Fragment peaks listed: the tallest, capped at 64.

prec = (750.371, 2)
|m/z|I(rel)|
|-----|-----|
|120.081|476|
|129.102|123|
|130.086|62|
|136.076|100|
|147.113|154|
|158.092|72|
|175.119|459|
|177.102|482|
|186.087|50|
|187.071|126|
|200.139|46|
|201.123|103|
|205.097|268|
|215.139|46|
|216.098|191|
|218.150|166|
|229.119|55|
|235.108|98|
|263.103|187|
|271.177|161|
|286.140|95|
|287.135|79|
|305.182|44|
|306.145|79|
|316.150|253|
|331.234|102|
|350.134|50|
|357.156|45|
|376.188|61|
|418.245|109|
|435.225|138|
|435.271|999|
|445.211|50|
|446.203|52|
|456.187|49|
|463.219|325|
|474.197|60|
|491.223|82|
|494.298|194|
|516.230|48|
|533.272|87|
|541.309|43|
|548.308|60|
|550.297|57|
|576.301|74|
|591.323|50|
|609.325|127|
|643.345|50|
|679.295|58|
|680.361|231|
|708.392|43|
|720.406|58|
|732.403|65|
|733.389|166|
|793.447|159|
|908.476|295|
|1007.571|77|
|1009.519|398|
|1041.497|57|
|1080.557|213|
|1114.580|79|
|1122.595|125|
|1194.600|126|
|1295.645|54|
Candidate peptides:
#1 GFTNATDLADYLAK	99%
Elemental formula: C67H102N16O23
Theoretical neutral mass: 1498.7304 Da
Bond coverage: 12 of 13
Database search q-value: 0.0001
Protein match: Argininosuccinate lyase (argH, A0A857DGD9)
Position in protein: 362-375
Assigned peaks: a2 = 177.102, imm F = 120.081, y9 = 1009.519, int(LADY) = 463.219, y8 = 908.476, b2 = 205.097, y6 = 680.361, y10 = 1080.557, y4 = 494.298, int(TN) = 216.098, y2 = 218.150, y7 = 793.447, y1 = 147.113, y5 = 609.325, y11 = 1194.600, int(AD) = 187.071, y1-H2O = 129.102, y2-NH3 = 201.123, y3 = 331.234, imm Y = 136.076, b5 = 491.223, b3 = 306.145, int(TNA) = 287.135, int(NA-CO) = 158.092, y1-NH3 = 130.086, b5-NH3 = 474.197, int(DL) = 229.119, y12 = 1295.645, int(NA) = 186.087, int(ADY) = 350.134, y2-H2O = 200.139

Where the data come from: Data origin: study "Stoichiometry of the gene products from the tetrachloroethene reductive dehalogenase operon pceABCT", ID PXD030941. Species: Dehalobacter restrictus. The peptides result from digestion with trypsin. Instrument: Orbitrap Exploris 480 (fragmentation by HCD).